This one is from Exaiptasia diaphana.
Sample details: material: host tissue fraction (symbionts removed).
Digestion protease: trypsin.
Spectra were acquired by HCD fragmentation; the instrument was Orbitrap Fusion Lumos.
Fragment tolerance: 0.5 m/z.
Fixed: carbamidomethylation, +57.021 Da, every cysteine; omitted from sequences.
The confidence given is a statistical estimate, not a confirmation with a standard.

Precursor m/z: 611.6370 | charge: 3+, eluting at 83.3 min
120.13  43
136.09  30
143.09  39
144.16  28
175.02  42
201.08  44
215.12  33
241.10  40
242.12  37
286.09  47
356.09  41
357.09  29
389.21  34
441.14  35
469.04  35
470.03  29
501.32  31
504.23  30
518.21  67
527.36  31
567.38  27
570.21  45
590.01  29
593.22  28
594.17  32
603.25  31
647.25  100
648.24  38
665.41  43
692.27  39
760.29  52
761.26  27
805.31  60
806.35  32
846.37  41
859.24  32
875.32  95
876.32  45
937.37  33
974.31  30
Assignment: AAVFDPEEVDIEELTR, 99%
Elemental formula: C80H125N19O30
Error: +2.8 ppm
Taxon: Exaiptasia diaphana
Observed mass: 1831.889 Da
Ion assignments: 120.13 = imm(F), 143.09 = b2, 175.02 = y1, 389.21 = y3, 504.23 = b5, 518.21 = y4, 594.17 = b11^2, 647.25 = y5, 648.24 = y5 13C, 665.41 = y11^2, 760.29 = y6, 761.26 = y6 13C, 846.37 = y14^2, 859.24 = b8, 875.32 = y7, 876.32 = y7 13C, 974.31 = y8